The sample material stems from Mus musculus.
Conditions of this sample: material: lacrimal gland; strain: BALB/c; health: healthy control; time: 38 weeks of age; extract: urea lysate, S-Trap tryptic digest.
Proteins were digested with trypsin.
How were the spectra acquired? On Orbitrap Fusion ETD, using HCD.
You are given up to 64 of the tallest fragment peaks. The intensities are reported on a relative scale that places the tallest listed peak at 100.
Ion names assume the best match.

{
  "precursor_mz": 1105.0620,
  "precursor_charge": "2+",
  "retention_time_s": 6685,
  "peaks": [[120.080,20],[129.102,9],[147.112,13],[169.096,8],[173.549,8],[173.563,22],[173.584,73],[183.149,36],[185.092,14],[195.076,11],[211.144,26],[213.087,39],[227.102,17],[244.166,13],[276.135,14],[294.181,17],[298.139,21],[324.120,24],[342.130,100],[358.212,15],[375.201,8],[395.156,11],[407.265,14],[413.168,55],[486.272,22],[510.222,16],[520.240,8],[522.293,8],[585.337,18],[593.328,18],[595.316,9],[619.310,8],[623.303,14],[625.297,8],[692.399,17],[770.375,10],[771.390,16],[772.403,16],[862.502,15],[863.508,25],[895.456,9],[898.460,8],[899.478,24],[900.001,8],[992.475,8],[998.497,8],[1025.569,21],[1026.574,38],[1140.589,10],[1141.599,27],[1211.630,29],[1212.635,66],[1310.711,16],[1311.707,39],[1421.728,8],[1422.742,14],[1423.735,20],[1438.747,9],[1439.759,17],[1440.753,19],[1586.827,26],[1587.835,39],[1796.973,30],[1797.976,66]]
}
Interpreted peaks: 147.112 y1 +K | 294.181 y2 +F | 407.265 y3 +L | 522.293 y4 +D | 593.328 y5 +A | 692.399 y6 +V | 862.502 y8 +GI | 1025.569 y9 +Y | 1140.589 y10 +D | 1211.630 y11 +A | 1310.711 y12 +V | 1439.759 y13 +Q(deam) | 1586.827 y14 +F | 1796.973 y16 +PI | 213.087 b2 +DP | 342.130 b3 +E | 413.168 b4 +A | 510.222 b5 +P | 623.303 b6 +I | 770.375 b7 +F | 998.497 b9 +Q(deam)V | 129.102 y1-H2O | 1421.728 y13-H2O | 1422.742 y13-NH3 | 195.076 b2-H2O | 324.120 b3-H2O | 395.156 b4-H2O | 185.092 a2 | 169.096 int AP | 183.149 int PI-CO | 211.144 int PI | 227.102 int PE | 298.139 int PEA | 358.212 int PIF | 120.080 F immonium | 1423.735 y13-NH3 isotope | 1440.753 y13 isotope | 1587.835 y14 isotope
Possible identities:
  DPEAPIFQ(deam)VADYGIVADLFK (0.45)
  DPEAPIFQVADYGIVADLFK isolated at M+1 (0.40)
Organism: Mus musculus
Measured neutral mass: 2208.109 Da